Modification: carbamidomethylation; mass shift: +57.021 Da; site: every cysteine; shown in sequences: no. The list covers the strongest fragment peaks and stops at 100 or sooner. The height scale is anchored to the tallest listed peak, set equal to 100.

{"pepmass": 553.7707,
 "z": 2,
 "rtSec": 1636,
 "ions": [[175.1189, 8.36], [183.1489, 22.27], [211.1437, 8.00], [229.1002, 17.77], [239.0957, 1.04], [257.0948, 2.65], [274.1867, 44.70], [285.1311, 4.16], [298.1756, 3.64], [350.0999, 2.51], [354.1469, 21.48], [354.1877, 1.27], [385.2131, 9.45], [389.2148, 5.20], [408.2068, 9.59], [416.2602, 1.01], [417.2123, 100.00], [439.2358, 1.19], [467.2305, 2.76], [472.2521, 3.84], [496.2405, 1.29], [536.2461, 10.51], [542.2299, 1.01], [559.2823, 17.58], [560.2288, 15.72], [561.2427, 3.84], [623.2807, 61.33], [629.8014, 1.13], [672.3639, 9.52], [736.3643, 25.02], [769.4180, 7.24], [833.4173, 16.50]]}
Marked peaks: 175.12 y1 +R; 274.19 y2 +V; 389.21 y3 +D; 536.25 y4 +M(ox); 623.28 y5 +S; 736.36 y6 +L; 833.42 y7 +P; 417.21 y7 2+; 472.25 y4-CH4SO; 559.28 y5-CH4SO; 672.36 y6-CH4SO; 769.42 y7-CH4SO; 385.21 y7-CH4SO 2+; 408.21 y7-H2O 2+; 183.15 int. LP-CO; 211.14 int. LP; 298.18 int. PLS; 350.10 int. SM(ox)D
Peptide call: CLPLSM(ox)DVR - 0.99
Theoretical neutral mass: 1105.5260 Da
Precursor error: +0.8 ppm
Intensity explained: 83%
Backbone bonds with an ion: 7 of 8
Residues the ladder does not order: C1-L2

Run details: Source species: Homo sapiens. Conditions of this sample: run type: fraction series; strain: Jurkat; material: cell lysate; extract: ubiquitinated peptides (COFRADIC enrichment); method: Q Exactive. The digesting enzyme was trypsin. How were the ions fragmented? By HCD.